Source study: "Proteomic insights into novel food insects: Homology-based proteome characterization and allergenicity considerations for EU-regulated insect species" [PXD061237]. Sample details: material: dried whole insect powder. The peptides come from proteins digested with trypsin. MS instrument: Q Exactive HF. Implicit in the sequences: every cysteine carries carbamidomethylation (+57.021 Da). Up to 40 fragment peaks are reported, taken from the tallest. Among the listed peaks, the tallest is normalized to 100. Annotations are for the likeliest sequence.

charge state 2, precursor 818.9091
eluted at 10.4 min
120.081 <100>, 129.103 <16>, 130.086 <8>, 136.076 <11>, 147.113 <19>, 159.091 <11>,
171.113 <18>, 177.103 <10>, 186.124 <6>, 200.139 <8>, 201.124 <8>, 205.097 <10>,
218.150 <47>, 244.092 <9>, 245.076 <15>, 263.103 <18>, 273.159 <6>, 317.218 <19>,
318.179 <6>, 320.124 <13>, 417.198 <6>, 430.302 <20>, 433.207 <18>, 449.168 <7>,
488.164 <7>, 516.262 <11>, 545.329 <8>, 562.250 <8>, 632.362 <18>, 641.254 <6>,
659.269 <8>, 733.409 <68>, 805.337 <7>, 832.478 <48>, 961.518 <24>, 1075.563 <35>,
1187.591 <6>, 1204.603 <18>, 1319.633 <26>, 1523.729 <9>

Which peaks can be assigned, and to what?
- y1+, 147.113
- y2+, 218.150
- y3+, 317.218
- y4+, 430.302
- y5+, 545.329
- y6+, 632.362
- y7+, 733.409
- y8+, 832.478
- y9+, 961.518
- y10+, 1075.563
- y11+, 1204.603
- y12+, 1319.633
- y14+, 1523.729
- b2+, 171.113
- b3+, 318.179
- b4+, 433.207
- b5+, 562.250
- b7+, 805.337
- y1-H2O+, 129.103
- y1-NH3+, 130.086
- y2-H2O+, 200.139
- y2-NH3+, 201.124
- b6-NH3+, 659.269
- int(GF-CO), 177.103
- int(GF), 205.097
- int(EN), 244.092
- int(DE), 245.076
- int(FD), 263.103
- int(GFD), 320.124
- int(EVTS), 417.198
- int(GFDE), 449.168
- int(DENE), 488.164
- imm(F), 120.081

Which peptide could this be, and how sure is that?
LGFDENEVTSDLVAK
How sure: 0.99
Also possible: none